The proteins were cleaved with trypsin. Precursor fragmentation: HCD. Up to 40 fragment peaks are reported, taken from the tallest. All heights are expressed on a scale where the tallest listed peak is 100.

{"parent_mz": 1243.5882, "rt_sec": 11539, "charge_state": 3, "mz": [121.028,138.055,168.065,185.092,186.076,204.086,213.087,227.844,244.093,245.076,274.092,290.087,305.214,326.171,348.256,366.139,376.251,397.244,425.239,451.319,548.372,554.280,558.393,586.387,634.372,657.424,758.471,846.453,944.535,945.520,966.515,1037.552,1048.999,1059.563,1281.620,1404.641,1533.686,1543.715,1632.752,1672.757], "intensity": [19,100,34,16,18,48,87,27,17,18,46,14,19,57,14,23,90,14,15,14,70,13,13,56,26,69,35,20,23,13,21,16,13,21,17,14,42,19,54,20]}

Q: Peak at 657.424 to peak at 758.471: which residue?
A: Spacing 101.047 -> threonine (T), residue mass 101.048.

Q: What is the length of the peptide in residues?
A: The peptide is 29 residues long.

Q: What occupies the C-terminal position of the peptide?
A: The residue is asparagine (N).

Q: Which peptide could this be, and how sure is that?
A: (tmtpro)-APLATGEDDDDEVPDLVEN(deam)FDEASK(tmtpro)NEAN
Match probability: 90%

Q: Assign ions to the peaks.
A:
185.092: internal PD-CO
213.087: internal PD
244.093: internal NE
245.076: internal ED
305.214: whole tag
326.171: internal EVP
348.256: a1
376.251: b1
425.239: internal VPDL
554.280: internal PDLVE
558.393: a3
586.387: b3
657.424: b4
758.471: b5
944.535: b7
966.515: y6
1037.552: y7
1048.999: y16^2+
1059.563: b8
1281.620: y9
1404.641: b11
1533.686: b12
1543.715: y11
1632.752: b13
1672.757: y12

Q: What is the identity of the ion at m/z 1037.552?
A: m/z 1037.552 is due to y7, that is, the last 7 residues (ASKNEAN), charge 1+.

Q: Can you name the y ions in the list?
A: y6, y7, y9, y11, y12 and y16.